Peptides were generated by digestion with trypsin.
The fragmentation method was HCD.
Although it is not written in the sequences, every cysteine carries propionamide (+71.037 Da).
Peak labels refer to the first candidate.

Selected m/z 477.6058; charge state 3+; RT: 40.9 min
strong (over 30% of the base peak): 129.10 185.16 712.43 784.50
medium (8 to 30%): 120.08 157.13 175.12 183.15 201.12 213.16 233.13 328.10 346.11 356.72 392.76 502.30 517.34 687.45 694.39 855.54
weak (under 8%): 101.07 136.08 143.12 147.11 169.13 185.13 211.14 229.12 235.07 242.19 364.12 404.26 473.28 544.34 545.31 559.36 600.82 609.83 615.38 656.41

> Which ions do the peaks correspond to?
y1	147.11
y3	404.26
y4	517.34
y6	687.45
y7	784.50
y7 2+	392.76
y8	855.54
y10 2+	545.31
y11 2+	609.83
b2	213.16
y1-H2O	129.10
y11-H2O 2+	600.82
a2	185.16
int. ESM[+15.9949]-H2O	346.11
int. ESM[+15.9949]	364.12

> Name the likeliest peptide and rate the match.
LVESM[+15.9949]APGIITRK, very strong, 99%

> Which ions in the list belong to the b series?
b2.

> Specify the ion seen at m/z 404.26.
The peak at m/z 404.26 is y3: the last 3 residues (TRK), charge 1+.

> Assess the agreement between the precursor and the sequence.
Using the theoretical m/z of 477.6060, one obtains an error of -0.5 ppm.